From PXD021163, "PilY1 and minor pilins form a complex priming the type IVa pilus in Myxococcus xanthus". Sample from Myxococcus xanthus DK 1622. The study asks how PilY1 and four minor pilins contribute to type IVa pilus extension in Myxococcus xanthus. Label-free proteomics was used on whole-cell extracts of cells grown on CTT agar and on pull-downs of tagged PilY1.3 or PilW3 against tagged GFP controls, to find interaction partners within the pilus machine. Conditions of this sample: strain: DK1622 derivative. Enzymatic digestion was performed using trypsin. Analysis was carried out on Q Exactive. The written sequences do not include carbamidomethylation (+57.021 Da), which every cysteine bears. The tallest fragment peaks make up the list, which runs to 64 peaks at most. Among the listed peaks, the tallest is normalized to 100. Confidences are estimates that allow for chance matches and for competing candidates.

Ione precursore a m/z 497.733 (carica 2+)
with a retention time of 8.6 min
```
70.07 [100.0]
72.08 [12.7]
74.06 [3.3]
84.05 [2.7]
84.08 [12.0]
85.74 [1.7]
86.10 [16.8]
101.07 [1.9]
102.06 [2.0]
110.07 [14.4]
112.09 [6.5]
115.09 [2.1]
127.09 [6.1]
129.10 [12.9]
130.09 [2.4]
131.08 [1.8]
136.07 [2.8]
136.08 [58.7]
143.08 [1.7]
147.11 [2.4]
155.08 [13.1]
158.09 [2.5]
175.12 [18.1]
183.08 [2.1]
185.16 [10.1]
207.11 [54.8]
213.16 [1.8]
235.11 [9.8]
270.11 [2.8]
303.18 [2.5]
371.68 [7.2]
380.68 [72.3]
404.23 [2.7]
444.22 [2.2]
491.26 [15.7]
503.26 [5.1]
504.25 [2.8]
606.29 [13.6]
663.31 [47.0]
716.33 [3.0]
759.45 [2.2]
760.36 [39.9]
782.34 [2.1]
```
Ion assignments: Imm-P at 70.07, Imm-T at 74.06, Imm-Q-NH3 at 84.05, Imm-Q at 101.07, Imm-R-NH3 at 112.09, int(PG-CO) at 127.09, Imm-Y at 136.08, int(PG) at 155.08, y1-NH3+ at 158.09, y1+ at 175.12, a2+ at 207.11, b2+ at 235.11, int(PGD) at 270.11, y2+ at 303.18, y7-H2O++ at 371.68, y7++ at 380.68, y3+ at 404.23, y4+ at 491.26, y5+ at 606.29, y6+ at 663.31, y7+ at 760.36
Call: AYPGDSTQR (confidence 99%)
Theoretical neutral mass: 993.4516 Da; Intensity explained: 80%; Bond coverage: 7 of 8; Protein: Phosphoenolpyruvate kinase (MXAN_6823, Q1CXD3); Position in protein: 33-41; Neutral mass: 993.451 Da